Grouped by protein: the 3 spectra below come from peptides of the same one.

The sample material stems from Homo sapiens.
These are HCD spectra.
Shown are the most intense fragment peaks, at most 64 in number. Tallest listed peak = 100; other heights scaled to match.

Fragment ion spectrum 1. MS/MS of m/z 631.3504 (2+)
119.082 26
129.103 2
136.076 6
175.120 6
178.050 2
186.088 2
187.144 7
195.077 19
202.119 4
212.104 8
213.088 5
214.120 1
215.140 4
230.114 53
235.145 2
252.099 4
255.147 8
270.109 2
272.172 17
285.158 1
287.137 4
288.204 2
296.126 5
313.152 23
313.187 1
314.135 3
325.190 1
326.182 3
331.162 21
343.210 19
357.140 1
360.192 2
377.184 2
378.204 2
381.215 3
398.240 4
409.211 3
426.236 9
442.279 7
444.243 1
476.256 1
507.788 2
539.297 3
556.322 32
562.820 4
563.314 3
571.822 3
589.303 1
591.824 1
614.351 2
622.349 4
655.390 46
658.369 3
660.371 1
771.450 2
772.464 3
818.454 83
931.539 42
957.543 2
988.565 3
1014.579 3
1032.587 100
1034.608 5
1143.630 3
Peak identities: y1 +R 175.120, y2 +P 272.172, y3 +A 343.210, y4 +V 442.279, y5 +N 556.322, y6 +V 655.390, y7 +Y 818.454, y8 +L 931.539, y9 +T 1032.587, b2 +TQ 230.114, b3 +T 331.162, b4 +L 444.243, y2-NH3 255.147, y3-NH3 326.182, y5-NH3 539.297, y9-H2O 1014.579, y9-H2O 2+ 507.788, y10-NH3 1143.630, y10-H2O 2+ 571.822, b2-H2O 212.104, b2-NH3 213.088, b3-H2O 313.152, b3-NH3 314.135, b4-H2O 426.236, b5-H2O 589.303, a2 202.119, precursor-H2O 2+ 622.349, int(TL-CO) 187.144, int(VN) 214.120, int(TL) 215.140, int(NVA) 285.158, int(VNV) 313.187, int(TLY-H2O) 360.192, int(YVN) 377.184, int(TLY) 378.204, int(YVNV) 476.256, immonium Y 136.076
Candidates, best first:
* TQTLYVNVAPR: firm, 99%

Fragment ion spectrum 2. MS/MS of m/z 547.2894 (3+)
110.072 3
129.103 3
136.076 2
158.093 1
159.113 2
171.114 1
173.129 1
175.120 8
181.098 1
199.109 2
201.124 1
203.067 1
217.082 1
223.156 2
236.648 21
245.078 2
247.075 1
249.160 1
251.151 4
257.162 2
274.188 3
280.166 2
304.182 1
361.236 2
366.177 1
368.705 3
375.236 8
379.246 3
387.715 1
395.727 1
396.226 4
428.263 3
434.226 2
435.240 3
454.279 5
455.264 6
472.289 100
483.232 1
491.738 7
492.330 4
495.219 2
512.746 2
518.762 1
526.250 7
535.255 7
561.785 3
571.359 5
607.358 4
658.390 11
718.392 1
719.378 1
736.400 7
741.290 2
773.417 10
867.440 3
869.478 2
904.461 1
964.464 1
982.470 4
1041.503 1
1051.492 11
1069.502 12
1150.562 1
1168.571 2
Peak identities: y1 +R 175.120, y2 +V 274.188, y3 +T 375.236, y4 +P 472.289, y4 2+ 236.648, y5 +V 571.359, y6 +S 658.390, y7 +D 773.417, y8 +M 904.461, b3 +KLH 379.246, b4 +I 492.330, b5 +D 607.358, b5 2+ 304.182, b6 +E 736.400, b6 2+ 368.705, b7 +M 867.440, b7 2+ 434.226, b8 +D 982.470, b8 2+ 491.738, b9 +S 1069.502, b9 2+ 535.255, b10 +V 1168.571, y1-NH3 158.093, y2-NH3 257.162, y4-H2O 454.279, y4-NH3 455.264, b3-H2O 361.236, b6-H2O 718.392, b6-NH3 719.378, b8-H2O 964.464, b9-H2O 1051.492, b9-H2O 2+ 526.250, b10-H2O 1150.562, a9 1041.503, int(PT-CO) 171.114, int(TV-CO) 173.129, int(PT-H2O) 181.098, int(PT) 199.109, int(TV) 201.124, int(DS) 203.067, int(DE-CO) 217.082, int(LH-CO) 223.156, int(DE) 245.078, int(MD) 247.075, int(LH) 251.151, int(HID) 366.177, int(HIDE) 495.219, immonium H 110.072
Candidates, best first:
* KLHIDEMDSVPTVR: firm, 99%

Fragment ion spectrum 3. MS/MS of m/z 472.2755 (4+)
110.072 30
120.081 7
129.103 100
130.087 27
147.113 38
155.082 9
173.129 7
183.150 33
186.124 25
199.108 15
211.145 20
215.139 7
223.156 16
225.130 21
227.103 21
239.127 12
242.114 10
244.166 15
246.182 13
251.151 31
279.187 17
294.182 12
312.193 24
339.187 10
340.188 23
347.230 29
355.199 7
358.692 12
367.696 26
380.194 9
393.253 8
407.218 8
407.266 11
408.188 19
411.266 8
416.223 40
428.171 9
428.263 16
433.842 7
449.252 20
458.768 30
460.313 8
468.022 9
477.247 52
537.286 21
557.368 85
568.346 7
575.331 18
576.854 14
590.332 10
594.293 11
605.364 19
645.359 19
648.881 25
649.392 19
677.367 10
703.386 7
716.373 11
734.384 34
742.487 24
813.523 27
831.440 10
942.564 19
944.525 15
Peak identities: y1 +K 147.113, y2 +V 246.182, y3 +T 347.230, y4 +I 460.313, y5 +P 557.368, y5 2+ 279.187, y7 +GK 742.487, y8 +A 813.523, y8 2+ 407.266, y9 +E 942.564, y11 2+ +PL 576.854, y12 2+ +G 605.364, y13 2+ +S 648.881, b2 +PE 227.103, b3 +I 340.188, b4 +H 477.247, b4 2+ 239.127, b5 +L 590.332, b6 +S 677.367, b6 2+ 339.187, b7 +G 734.384, b7 2+ 367.696, b8 +P 831.440, b8 2+ 416.223, b9 +L 944.525, b10 2+ +E 537.286, y1-H2O 129.103, y1-NH3 130.087, y11-NH3 2+ 568.346, b7-H2O 716.373, b7-H2O 2+ 358.692, b8-H2O 2+ 407.218, a2 199.108, a3 312.193, a4 449.252, precursor-NH3 4+ 468.022, int(GP) 155.082, int(PL-CO) 183.150, int(GK) 186.124, int(PL) 211.145, int(IT) 215.139, int(IH-CO) 223.156, int(SGP) 242.114, int(IH) 251.151, int(LSGP) 355.199, int(EIH) 380.194, immonium H 110.072
Candidates, best first:
* PEIHLSGPLEAGKPITVK: firm, 99%

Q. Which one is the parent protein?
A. Vascular cell adhesion protein 1 (VCAM1, P19320).

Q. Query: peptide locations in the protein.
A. PEIHLSGPLEAGKPITVK (119-136), KLHIDEMDSVPTVR (198-211), TQTLYVNVAPR (502-512).

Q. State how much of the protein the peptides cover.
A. The coverage comes to 43 of 739 residues, or 6%.